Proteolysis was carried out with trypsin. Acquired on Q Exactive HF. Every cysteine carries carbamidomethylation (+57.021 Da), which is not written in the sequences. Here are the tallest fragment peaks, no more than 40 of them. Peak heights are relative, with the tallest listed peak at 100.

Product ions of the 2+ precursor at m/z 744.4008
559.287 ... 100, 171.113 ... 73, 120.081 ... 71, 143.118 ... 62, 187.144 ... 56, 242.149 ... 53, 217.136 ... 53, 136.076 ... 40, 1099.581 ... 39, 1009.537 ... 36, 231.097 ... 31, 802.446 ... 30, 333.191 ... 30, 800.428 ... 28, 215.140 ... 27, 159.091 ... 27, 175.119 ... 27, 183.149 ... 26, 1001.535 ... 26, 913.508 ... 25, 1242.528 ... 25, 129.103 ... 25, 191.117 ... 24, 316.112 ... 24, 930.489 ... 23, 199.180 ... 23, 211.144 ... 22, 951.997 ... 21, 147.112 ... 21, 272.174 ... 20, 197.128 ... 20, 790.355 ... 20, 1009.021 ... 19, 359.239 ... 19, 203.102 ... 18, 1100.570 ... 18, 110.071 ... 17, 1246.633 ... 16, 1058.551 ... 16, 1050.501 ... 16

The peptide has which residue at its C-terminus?
Residue: lysine (K).

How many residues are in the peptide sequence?
Residues: 13.

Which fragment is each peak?
147.112: y1+ +K, 333.191: y2+ +W, 559.287: y4+ +PE, 800.428: y6+ +LQ, 913.508: y7+ +I, 1099.581: y9+ +GE, 1246.633: y10+ +F, 171.113: b2+ +AV, 242.149: b3+ +A, 129.103: y1-H2O+, 1009.537: b10-NH3+, 143.118: a2+, 120.081: immonium F, 159.091: immonium W

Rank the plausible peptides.
AVAFGEILQPEWK
P(correct): 0.99

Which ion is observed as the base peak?
It is y4+ at m/z 559.287: the last 4 residues (PEWK), charge 1+.

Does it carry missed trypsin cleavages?
None were missed.

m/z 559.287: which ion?
The annotation at m/z 559.287 is y4+, which stands for the last 4 residues (PEWK), charge 1+.

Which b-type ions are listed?
b2 and b3.